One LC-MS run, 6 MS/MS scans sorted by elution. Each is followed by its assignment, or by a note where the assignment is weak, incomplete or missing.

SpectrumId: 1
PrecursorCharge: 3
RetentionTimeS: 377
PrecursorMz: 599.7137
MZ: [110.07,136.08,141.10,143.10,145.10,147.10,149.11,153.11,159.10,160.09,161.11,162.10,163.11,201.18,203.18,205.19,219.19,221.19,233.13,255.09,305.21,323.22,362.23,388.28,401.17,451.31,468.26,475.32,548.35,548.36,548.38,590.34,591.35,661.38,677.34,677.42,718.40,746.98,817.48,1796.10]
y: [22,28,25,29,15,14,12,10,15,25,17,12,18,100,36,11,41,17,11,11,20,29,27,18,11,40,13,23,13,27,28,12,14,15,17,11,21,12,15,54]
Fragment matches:
451.31,y1 +K[+304.2054]
548.38,y2 +P
362.23,b1 +[+304.2054]-G
475.32,b2 +I
590.34,b3 +D
661.38,b4 +A
718.40,b5 +G
817.48,b6 +V
Call: [+304.2054]-GIDAGVK[+304.2054]PK[+304.2054]
Confidence: firm

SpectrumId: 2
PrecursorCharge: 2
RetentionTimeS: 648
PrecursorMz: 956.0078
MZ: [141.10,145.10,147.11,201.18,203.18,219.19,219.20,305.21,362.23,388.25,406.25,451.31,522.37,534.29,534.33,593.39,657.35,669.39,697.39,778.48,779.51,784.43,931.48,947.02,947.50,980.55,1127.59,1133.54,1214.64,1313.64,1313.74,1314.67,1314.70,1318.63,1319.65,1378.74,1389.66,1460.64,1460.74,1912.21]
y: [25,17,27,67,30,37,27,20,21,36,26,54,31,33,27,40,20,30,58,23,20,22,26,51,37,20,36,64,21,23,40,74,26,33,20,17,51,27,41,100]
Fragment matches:
451.31,y1 +K[+304.2054]
593.39,y3 +AA
778.48,y5 +NA
980.55,y7 +SD
1127.59,y8 +F
1214.64,y9 +S
406.25,b1 +[+304.2054]-T
697.39,b3 +QY
784.43,b4 +S
931.48,b5 +F
1133.54,b7 +SD
1318.63,b9 +NA
1389.66,b10 +A
669.39,a3
947.50,precursor-NH3++
Call: [+304.2054]-TQYSFSDNAAAK[+304.2054]
Confidence: firm

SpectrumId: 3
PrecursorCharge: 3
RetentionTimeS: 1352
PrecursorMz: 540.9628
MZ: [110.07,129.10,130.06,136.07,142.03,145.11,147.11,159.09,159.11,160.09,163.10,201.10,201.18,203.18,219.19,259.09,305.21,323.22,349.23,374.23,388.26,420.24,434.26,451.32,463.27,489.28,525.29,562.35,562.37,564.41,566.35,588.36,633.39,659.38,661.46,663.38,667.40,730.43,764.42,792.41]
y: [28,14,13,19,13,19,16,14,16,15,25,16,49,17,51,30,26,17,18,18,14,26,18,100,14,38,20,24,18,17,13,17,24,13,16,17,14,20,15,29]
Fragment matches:
489.28,y5
588.36,y6 +V
659.38,y7 +A
730.43,y8 +A
420.24,b1 +[+304.2054]-D
792.41,b5
764.42,a5
Call: [+304.2054]-DVSGEVAAVGASVR
Confidence: good

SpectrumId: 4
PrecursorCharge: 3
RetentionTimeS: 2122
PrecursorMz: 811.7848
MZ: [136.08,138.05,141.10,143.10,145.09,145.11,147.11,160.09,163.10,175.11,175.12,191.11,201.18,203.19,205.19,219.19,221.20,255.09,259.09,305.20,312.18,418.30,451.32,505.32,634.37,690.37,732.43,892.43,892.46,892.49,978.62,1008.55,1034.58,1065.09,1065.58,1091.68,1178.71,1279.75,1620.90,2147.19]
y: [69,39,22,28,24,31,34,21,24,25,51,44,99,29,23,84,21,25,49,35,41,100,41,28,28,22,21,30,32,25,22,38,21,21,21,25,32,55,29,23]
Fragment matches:
175.12,y1 +R
1091.68,y6
1178.71,y7 +S
1279.75,y8 +T
418.30,b1 +[+304.2054]-I
505.32,b2 +S
634.37,b3 +E
892.46,b5 +EE
136.08,immonium Y
Call: [+304.2054]-ISEEEYVTSIK[+304.2054]EEIR
Confidence: firm

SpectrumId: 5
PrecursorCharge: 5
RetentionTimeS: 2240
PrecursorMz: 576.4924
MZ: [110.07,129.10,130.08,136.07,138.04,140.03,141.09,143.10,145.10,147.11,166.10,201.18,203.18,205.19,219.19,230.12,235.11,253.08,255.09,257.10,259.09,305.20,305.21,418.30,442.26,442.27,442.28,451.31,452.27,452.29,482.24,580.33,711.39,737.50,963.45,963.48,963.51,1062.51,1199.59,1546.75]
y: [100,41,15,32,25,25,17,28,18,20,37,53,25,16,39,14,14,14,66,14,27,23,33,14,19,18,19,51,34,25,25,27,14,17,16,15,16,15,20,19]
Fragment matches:
451.31,y1 +K[+304.2054]
452.27,b1 +[+304.2054]-F
580.33,b2 +Q
711.39,b3 +M
Call: [+304.2054]-FQMEPNTGVTFDDVAGVDEAK[+304.2054]
Confidence: tentative

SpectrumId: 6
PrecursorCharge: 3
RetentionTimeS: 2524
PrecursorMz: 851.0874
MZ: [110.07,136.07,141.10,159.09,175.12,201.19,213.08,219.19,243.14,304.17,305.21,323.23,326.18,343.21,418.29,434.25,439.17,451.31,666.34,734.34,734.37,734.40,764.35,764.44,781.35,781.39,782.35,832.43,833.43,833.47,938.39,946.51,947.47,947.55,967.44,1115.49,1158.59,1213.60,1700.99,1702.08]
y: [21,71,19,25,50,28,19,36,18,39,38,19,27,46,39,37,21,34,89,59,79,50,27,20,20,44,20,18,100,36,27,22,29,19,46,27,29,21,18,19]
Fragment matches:
175.12,y1 +R
343.21,y3 +PA
666.34,y6 +GHE
434.25,b1 +[+304.2054]-E
734.37,b5
833.43,b6 +V
946.51,b7 +I
326.18,y3-NH3
1158.59,b9-H2O
110.07,immonium H
136.07,immonium Y
305.21,cleaved tag
Call: [+304.2054]-EGGADVIETYVFWNGHEPAR
Confidence: good

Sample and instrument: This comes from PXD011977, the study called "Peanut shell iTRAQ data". Taxon: Arachis hypogaea. Digestion of the proteins employed trypsin. The mass spectrometer was TripleTOF 5600.